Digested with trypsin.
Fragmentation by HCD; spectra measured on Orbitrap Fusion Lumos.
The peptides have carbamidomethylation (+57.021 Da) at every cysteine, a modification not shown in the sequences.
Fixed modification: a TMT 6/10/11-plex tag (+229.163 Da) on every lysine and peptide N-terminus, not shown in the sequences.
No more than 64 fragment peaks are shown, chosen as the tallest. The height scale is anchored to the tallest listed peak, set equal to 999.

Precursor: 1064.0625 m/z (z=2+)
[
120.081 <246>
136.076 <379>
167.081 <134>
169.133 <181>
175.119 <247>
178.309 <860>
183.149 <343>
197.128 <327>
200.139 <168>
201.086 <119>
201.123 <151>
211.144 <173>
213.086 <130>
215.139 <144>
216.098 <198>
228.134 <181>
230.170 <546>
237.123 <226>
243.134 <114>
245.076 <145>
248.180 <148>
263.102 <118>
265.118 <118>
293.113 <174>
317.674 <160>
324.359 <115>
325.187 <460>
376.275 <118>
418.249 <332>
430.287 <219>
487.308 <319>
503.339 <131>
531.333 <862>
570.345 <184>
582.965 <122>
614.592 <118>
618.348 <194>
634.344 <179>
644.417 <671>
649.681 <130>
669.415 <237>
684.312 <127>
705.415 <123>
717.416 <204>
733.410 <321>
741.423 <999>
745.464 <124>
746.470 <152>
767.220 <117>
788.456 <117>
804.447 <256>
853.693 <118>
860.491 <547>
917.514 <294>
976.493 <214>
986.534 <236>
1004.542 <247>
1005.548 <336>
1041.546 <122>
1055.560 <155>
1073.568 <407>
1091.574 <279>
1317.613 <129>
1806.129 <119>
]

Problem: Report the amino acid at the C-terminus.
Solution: It is phenylalanine (F).

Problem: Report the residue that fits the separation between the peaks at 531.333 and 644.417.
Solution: Delta = 113.084; match: leucine or isoleucine (L/I) (residue mass 113.084).

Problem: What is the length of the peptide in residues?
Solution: Its length is 18 residues.

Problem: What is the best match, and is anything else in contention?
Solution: STLITDGSSPINLFNTAF - high

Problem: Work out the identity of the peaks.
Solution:
- 120.08: immonium F
- 230.17: intact tag
- 237.12: y2
- 325.19: int(PIN)
- 418.25: b2
- 503.34: a3
- 531.33: b3
- 644.42: b4
- 745.46: b5
- 860.49: b6
- 917.51: b7
- 986.53: b8-H2O
- 1004.54: b8
- 1073.57: b9-H2O
- 1091.57: b9

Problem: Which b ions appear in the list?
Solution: b2, b3, b4, b5, b6, b7, b8 and b9.

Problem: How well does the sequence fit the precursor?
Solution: The calculated value is m/z 1064.0622, and the resulting error is +0.3 ppm.

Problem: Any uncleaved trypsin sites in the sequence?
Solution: No missed cleavages.

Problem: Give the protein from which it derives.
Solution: Major vault protein (Mvp, Q9EQK5), residues 829 to 846.